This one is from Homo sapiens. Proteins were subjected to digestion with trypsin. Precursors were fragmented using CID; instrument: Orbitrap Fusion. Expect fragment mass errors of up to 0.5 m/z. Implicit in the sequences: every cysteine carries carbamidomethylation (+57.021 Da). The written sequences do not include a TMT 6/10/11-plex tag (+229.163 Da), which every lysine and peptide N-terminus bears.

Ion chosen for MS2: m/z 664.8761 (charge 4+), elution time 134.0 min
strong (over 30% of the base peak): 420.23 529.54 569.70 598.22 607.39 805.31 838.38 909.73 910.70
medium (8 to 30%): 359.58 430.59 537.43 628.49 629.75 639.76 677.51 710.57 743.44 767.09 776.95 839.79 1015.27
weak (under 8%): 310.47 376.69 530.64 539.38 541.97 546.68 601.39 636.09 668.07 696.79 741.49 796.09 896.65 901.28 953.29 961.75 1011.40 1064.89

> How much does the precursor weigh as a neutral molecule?
Neutral mass = 4 × (m/z − 1.00728) = 2655.475 Da.

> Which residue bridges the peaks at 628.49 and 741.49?
A gap of 113.00 fits leucine or isoleucine (L/I), residue mass 113.08.

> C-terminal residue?
Arginine, symbol R.

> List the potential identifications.
GLHVVEIREECGPLPIVVASPR
Certainty: very high, 99%

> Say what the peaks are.
mz,ion
359.58,y3 or b5-H2O²⁺
420.23,y8²⁺
430.59,y4
529.54,y5
530.64,y5 M+1
537.43,b3
569.70,b13³⁺
607.39,b14³⁺
628.49,y6
639.76,b15³⁺
677.51,b16³⁺
741.49,y7
743.44,b18³⁺
767.09,b19³⁺
805.31,b12²⁺
838.38,y8
901.28,b14-H2O²⁺
961.75,y17²⁺
1011.40,y18²⁺
1015.27,b16²⁺
1064.89,b17²⁺

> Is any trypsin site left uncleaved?
Uncut after R8; total 1.

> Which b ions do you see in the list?
b3, b12, b13, b14, b15, b16, b17, b18 and b19.